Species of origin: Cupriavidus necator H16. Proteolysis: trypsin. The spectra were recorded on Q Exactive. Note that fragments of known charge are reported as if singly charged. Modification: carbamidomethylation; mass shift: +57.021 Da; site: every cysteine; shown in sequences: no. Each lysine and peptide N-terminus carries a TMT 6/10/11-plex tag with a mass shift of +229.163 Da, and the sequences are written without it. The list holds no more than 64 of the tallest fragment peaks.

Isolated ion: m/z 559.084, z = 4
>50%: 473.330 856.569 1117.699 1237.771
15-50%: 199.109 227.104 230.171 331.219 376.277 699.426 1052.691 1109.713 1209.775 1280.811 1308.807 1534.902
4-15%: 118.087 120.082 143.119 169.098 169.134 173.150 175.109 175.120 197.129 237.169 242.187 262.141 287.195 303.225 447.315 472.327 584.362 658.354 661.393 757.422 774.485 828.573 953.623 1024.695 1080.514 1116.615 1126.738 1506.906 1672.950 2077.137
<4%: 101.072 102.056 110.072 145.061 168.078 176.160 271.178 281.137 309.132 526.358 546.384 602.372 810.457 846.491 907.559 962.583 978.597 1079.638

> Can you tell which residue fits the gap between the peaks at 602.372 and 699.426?
The gap equals 97.054 and corresponds to proline (P), which has a residue mass of 97.053.

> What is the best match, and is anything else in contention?
TPAKPVGQAPEPEPK
How sure: 99%

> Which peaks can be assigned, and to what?
m/z 376.277: y1
m/z 473.330: y2
m/z 237.169: y2++
m/z 602.372: y3
m/z 699.426: y4
m/z 331.219: b1
m/z 856.569: b4
m/z 953.623: b5
m/z 1052.691: b6
m/z 1109.713: b7
m/z 1237.771: b8
m/z 1308.807: b9
m/z 1534.902: b11
m/z 584.362: y3-H2O
m/z 810.457: y5-H2O
m/z 303.225: a1
m/z 828.573: a4
m/z 1024.695: a6
m/z 1209.775: a8
m/z 1280.811: a9
m/z 1506.906: a11
m/z 169.098: internal-PA
m/z 169.134: internal-PV-CO
m/z 197.129: internal-PV
m/z 199.109: internal-PE-CO
m/z 227.104: internal-PE
m/z 526.358: internal-PAK
m/z 101.072: imm Q
m/z 102.056: imm E
m/z 230.171: tag ion